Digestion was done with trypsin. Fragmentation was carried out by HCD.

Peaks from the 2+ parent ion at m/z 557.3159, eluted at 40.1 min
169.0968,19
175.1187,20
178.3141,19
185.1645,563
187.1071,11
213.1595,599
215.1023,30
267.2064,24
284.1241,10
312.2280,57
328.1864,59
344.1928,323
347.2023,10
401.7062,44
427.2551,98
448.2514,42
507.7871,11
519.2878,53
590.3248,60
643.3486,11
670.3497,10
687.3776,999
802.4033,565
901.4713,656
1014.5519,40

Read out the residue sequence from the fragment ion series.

Precursor at m/z 557.3159 and 2+, hence neutral mass 1112.617 Da.

y series read C-terminus first; origin at water plus a proton (19.018):
y1 175.1187: +156.1009 = R
y3 347.2023: +172.0836 = perhaps A + T (order unknown)
y4 448.2514: +101.0491 = T
y5 519.2878: +71.0364 = A
y6 590.3248: +71.0370 = A
y7 687.3776: +97.0528 = P
y8 802.4033: +115.0257 = D
y9 901.4713: +99.0680 = V
y10 1014.5519: +113.0806 = L/I
Last y ion to whole peptide (MH+): 99.07 = V

b ions read from the N-terminal end; the starting point is a proton (1.007):
b2 213.1595: +212.1522 = perhaps L/I + V (order unknown)
b3 312.2280: +99.0685 = V
b4 427.2551: +115.0271 = D

So far the sequence reads VLVDPAAT(172.0836 Da)R, with masses in place of the unread parts. Any L could be I.

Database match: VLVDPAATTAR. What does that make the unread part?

172.0836 Da is TA, whose residues add up to 172.085.
Peptide mass: 1112.619 Da (calculated).

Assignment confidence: 99%
Peak identities: 169.0968 -> int PA, 175.1187 -> y1, 185.1645 -> a2, 187.1071 -> int VD-CO, 213.1595 -> b2, 215.1023 -> int VD, 284.1241 -> int DPA, 312.2280 -> b3, 328.1864 -> int LVD, 344.1928 -> y7 2+, 347.2023 -> y3, 401.7062 -> y8 2+, 427.2551 -> b4, 448.2514 -> y4, 507.7871 -> y10 2+, 519.2878 -> y5, 590.3248 -> y6, 670.3497 -> y7-NH3, 687.3776 -> y7, 802.4033 -> y8, 901.4713 -> y9, 1014.5519 -> y10